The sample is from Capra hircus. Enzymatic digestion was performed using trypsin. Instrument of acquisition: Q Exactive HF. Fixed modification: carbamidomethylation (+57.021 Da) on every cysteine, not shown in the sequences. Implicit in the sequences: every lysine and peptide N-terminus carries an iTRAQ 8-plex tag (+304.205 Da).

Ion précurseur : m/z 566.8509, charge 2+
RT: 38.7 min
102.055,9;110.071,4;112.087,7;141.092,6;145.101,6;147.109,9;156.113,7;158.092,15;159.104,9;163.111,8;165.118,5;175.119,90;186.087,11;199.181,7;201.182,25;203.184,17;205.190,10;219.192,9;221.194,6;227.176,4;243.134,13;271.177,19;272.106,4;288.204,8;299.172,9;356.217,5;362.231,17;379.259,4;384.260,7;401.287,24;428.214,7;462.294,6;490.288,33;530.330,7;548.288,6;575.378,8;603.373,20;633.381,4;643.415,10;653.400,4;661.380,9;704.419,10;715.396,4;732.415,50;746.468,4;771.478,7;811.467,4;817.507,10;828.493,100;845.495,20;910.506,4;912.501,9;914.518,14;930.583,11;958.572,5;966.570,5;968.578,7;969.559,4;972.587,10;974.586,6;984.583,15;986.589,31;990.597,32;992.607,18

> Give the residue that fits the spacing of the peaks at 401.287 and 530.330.
Between the peaks lies a gap of 129.043, matching glutamate (E), for which the residue mass is 129.043.

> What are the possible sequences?
- GQLELLR - 0.99

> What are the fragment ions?
immonium E (102.055), immonium R-NH3 (112.087), y1-NH3 (158.092), y1 (175.119), LL-CO internal (199.181), LL internal (227.176), LE internal (243.134), y2-NH3 (271.177), y2 (288.204), LEL internal (356.217), b1 (362.231), y3-NH3 (384.260), y3 (401.287), a2 (462.294), b2 (490.288), y4 (530.330), a3 (575.378), b3 (603.373), y5 (643.415), a4 (704.419), b4-NH3 (715.396), b4 (732.415), y6 (771.478), a5 (817.507), b5-NH3 (828.493), b5 (845.495), a6 (930.583), b6 (958.572)

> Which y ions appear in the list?
y1, y2, y3, y4, y5 and y6.

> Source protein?
Protein-lysine N-trimethyltransferase SMYD5 (A0A8C2RP15), residues 215 to 221; it is shared, with other genes numbering 1.

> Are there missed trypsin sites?
None.

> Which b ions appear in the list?
b1, b2, b3, b4, b5 and b6.